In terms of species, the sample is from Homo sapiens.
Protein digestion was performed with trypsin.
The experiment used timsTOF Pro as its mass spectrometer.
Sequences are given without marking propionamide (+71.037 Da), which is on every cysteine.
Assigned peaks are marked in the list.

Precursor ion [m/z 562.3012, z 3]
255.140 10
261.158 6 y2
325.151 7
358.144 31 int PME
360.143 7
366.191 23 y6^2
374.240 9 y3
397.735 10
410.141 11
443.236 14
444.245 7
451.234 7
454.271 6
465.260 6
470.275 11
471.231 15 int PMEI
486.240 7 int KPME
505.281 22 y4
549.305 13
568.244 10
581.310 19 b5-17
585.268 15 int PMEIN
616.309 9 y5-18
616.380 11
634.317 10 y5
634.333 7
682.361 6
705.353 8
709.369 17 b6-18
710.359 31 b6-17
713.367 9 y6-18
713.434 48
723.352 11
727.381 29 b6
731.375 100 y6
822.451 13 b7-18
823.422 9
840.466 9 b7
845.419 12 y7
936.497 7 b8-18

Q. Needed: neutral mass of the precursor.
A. Computed: 1683.882 Da. Method: (m/z − 1.00728) × 3.

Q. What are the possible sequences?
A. {"QLKPMEINPEMLNK": 0.99}

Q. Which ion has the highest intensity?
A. The ion y6 gives the peak at m/z 731.375; it corresponds to the last 6 residues (PEMLNK), charge 1+.

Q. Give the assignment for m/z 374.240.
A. The signal at m/z 374.240 corresponds to y3, namely the last 3 residues (LNK), charge 1+.

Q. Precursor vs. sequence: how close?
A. The m/z calculates to 562.2969, so the error is +7.7 ppm.